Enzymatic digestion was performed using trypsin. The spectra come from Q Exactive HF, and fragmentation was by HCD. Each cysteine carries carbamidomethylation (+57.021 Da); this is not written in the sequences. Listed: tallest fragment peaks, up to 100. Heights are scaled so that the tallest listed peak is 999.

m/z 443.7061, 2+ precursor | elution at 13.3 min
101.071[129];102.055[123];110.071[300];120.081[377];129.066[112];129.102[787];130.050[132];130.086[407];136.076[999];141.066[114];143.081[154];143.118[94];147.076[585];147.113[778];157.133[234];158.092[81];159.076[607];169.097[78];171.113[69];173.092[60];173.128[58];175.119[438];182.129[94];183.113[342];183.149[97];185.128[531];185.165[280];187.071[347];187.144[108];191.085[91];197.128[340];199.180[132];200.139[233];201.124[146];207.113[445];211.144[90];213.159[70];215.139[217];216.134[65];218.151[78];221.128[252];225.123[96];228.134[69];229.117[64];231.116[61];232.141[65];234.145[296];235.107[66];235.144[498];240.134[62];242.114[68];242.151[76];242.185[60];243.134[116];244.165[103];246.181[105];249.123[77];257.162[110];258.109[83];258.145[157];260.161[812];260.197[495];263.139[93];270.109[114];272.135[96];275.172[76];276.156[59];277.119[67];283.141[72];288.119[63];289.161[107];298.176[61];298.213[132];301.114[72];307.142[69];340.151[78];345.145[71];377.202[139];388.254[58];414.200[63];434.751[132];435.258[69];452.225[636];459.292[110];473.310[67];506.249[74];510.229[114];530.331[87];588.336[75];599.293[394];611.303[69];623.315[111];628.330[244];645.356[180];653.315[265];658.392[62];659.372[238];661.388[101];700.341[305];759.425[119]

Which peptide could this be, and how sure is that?
DATFYNR
ID confidence: 98%

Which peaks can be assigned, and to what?
imm(Y) (136.076), y3 (452.225), a2 (159.076), y1 (175.119), y4 (599.293), imm(F) (120.081), b2 (187.071), y5 (700.341), b3-H2O (270.109), y2 (289.161), y2-NH3 (272.135), y1-NH3 (158.092), b3 (288.119)

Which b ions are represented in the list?
b2 and b3.

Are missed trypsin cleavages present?
There are none.